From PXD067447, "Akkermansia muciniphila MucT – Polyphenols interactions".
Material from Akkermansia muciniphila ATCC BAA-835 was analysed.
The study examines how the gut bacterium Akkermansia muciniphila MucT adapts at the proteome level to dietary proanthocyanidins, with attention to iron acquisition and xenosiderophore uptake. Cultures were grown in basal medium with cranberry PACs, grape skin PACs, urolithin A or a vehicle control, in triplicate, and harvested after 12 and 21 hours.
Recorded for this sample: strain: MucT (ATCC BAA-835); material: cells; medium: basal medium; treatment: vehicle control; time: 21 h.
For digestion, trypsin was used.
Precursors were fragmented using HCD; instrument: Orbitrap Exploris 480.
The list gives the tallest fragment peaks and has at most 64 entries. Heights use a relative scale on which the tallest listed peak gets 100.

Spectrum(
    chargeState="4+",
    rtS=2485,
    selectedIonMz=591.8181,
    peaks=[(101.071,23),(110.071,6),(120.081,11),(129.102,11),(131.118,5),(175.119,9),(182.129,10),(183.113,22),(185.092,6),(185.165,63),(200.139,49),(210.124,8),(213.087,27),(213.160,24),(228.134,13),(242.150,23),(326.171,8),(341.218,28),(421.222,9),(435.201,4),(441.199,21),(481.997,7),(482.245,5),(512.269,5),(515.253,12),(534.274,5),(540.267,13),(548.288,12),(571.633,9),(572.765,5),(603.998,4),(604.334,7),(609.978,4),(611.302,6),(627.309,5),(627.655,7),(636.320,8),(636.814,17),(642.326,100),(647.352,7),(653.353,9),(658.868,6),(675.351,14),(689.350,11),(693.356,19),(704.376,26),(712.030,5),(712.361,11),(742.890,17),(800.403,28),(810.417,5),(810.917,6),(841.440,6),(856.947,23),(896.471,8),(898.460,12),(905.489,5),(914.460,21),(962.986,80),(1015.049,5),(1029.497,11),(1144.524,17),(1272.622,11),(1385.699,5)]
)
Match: VLQVPDIDVLKDMGHGVLMER - 0.99
Mods: none
Formula: C103H174N28O31S2
Theoretical neutral mass: 2363.2341 Da
Precursor error: +3.9 ppm
Explained intensity: 81%
Cleavages seen: 18 of 20
Protein match: Meso-diaminopimelate D-dehydrogenase (Amuc_0581, B2UPE1)
Position in protein: 207-227
Protein's organism: Akkermansia muciniphila
Measured neutral mass: 2363.243 Da
Fragment annotation: 175.119 [y1]; 435.201 [y3]; 548.288 [y4]; 647.352 [y5]; 704.376 [y6]; 841.440 [y7]; 421.222 [y7^2+]; 898.460 [y8]; 1029.497 [y9]; 515.253 [y9^2+]; 1144.524 [y10]; 572.765 [y10^2+]; 1272.622 [y11]; 636.814 [y11^2+]; 1385.699 [y12]; 693.356 [y12^2+]; 742.890 [y13^2+]; 800.403 [y14^2+]; 856.947 [y15^2+]; 571.633 [y15^3+]; 914.460 [y16^2+]; 609.978 [y16^3+]; 962.986 [y17^2+]; 642.326 [y17^3+]; 675.351 [y18^3+]; 213.160 [b2]; 341.218 [b3]; 185.165 [a2]; 185.092 [internal PD-28]; 200.139 [internal QV-28]; 213.087 [internal PD]; 228.134 [internal QV]; 242.150 [internal LQ]; 326.171 [internal PDI]; 441.199 [internal PDID]; 540.267 [internal PDIDV]; 653.353 [internal PDIDVL]; 101.071 [imm Q]; 110.071 [imm H]